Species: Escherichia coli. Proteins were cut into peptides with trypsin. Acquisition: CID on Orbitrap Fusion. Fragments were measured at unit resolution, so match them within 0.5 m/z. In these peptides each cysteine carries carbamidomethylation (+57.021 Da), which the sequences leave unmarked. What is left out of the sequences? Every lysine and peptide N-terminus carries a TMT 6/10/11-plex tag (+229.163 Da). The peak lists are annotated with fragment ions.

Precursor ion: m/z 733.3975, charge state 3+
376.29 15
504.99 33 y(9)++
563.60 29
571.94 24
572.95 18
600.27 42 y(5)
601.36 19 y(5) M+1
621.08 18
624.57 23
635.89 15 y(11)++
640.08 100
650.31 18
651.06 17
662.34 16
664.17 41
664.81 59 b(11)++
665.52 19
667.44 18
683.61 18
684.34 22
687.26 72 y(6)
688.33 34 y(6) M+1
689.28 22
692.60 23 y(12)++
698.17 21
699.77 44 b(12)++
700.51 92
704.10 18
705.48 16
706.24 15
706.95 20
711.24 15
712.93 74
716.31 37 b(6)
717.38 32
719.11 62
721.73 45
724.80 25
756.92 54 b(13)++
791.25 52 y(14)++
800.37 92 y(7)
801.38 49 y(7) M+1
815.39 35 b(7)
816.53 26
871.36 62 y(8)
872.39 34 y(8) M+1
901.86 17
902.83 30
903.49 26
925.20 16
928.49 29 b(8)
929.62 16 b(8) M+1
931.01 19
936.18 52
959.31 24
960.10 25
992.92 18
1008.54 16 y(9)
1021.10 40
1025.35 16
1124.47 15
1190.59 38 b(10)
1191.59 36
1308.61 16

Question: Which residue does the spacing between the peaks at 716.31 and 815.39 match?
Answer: Observed difference: 99.08. Matching residue: valine (V). Residue mass: 99.07.

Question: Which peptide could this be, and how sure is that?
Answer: ATGASVVLFDHALSPAQER (near certain, 99%)

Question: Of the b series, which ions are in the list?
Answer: b6, b7, b8, b10, b11, b12 and b13.

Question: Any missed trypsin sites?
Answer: Count: 0.

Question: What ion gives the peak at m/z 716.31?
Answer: That peak, m/z 716.31, is b(6): the first 6 residues (ATGASV), charge 1+.